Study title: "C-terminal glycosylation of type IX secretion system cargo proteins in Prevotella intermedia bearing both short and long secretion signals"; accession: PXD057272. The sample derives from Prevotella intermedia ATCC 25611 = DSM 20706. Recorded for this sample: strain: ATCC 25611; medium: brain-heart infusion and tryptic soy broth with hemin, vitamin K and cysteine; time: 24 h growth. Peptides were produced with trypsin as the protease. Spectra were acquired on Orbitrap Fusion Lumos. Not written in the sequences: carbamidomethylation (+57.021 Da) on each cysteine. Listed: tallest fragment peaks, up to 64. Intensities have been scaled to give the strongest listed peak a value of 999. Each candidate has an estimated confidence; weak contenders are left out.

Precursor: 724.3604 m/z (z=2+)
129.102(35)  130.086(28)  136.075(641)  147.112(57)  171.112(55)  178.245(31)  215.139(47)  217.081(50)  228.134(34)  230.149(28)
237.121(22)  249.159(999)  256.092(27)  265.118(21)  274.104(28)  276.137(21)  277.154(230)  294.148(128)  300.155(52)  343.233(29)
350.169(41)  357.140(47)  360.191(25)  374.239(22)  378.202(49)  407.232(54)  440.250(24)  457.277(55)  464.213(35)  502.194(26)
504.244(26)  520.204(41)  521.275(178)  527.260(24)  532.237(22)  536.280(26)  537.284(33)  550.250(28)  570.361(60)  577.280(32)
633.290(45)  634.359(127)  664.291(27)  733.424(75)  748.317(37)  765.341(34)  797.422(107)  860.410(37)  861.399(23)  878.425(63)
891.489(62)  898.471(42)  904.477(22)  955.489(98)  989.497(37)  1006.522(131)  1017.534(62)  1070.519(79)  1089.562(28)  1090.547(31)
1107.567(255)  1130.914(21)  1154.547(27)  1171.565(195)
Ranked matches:
1. YITN(deam)GTYLNIM(ox)K [very strong]
Calculated monoisotopic mass: 1446.7065 Da
Explained intensity: 83%
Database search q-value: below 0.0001
Neutral mass: 1446.706 Da
Order taken from the database: Y1-I2
Labelled peaks: 129.102 is y1-H2O, 130.086 is y1-NH3, 136.075 is Y immonium, 147.112 is y1, 215.139 is internal IT, 217.081 is internal TN(deam), 228.134 is internal LN, 230.149 is y2-CH4SO, 237.121 is internal TY-CO, 249.159 is a2, 256.092 is internal TN(deam)G-H2O, 265.118 is internal TY, 274.104 is internal TN(deam)G, 276.137 is y2-H2O, 277.154 is b2, 294.148 is y2, 343.233 is y3-CH4SO, 360.191 is b3-H2O, 378.202 is b3, 407.232 is y3, 457.277 is y4-CH4SO, 504.244 is y4-NH3, 521.275 is y4, 532.237 is b5-H2O, 550.250 is b5, 570.361 is y5-CH4SO, 577.280 is y10-H2O 2+, 633.290 is b6-H2O, 634.359 is y5, 733.424 is y6-CH4SO, 797.422 is y6, 891.489 is y8-CH4SO, 898.471 is y7, 955.489 is y8, 1006.522 is y9-CH4SO, 1070.519 is y9, 1107.567 is y10-CH4SO, 1154.547 is y10-NH3, 1171.565 is y10